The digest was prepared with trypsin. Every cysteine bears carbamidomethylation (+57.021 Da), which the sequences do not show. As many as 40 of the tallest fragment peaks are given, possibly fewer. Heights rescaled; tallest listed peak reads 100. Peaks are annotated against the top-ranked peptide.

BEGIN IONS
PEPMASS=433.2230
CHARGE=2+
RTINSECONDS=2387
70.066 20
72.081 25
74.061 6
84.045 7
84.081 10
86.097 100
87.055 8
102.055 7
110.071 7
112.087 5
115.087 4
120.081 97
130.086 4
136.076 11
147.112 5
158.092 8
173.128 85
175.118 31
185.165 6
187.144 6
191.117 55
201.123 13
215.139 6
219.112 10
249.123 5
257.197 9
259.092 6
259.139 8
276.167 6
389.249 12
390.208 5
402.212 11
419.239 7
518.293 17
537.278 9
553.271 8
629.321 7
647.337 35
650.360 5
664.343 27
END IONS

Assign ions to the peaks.
175.118,y1 +R
276.167,y2 +T
389.249,y3 +L
518.293,y4 +E
647.337,y5 +E
219.112,b2 +AF
158.092,y1-NH3
259.139,y2-NH3
629.321,y5-H2O
191.117,a2
187.144,int LT-CO
215.139,int LT
259.092,int EE
74.061,imm T
84.045,imm E-H2O
86.097,imm L/I
102.055,imm E
112.087,imm R-NH3
120.081,imm F

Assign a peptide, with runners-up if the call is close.
AFEELTR, probability 99%

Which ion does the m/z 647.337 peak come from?
Assignment for m/z 647.337: y5, i.e. the last 5 residues (EELTR), charge 1+.

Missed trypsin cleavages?
None present.

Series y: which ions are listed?
y1, y2, y3, y4 and y5.

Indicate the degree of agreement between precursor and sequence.
Taking 433.2243 as the calculated m/z, the error equals -3.1 ppm.